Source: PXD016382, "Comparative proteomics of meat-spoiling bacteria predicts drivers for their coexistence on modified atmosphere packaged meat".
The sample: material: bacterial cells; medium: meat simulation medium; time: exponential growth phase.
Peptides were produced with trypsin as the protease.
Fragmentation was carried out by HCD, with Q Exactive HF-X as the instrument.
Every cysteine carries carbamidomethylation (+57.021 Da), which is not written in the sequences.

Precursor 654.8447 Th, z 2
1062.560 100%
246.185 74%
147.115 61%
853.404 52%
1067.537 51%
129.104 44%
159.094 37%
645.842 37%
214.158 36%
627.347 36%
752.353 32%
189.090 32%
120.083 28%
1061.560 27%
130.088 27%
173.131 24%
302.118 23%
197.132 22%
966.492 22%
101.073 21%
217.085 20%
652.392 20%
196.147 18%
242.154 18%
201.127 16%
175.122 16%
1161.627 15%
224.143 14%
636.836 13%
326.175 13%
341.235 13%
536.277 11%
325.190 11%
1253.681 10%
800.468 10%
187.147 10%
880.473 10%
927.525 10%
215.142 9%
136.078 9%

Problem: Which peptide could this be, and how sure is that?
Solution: QLTLTSEMMVR
Posterior probability: 0.99
Runners-up: none found

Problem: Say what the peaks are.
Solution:
  101.073 a1+
  175.122 y1+
  214.158 a2+
  224.143 b2-H2O+
  242.154 b2+
  325.190 b3-H2O+
  326.175 b3-NH3+
  536.277 y4+
  627.347 b6-NH3+
  645.842 prec-H2O++
  752.353 y6+
  853.404 y7+
  966.492 y8+
  1067.537 y9+

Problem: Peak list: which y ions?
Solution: y1, y4, y6, y7, y8 and y9.

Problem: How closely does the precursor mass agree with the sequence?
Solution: By calculation the m/z is 654.8361, which means an error of +13.1 ppm.

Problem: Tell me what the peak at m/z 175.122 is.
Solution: m/z 175.122 is identified as y1+, representing the last residue (R), charge 1+.

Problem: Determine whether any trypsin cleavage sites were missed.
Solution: There are none.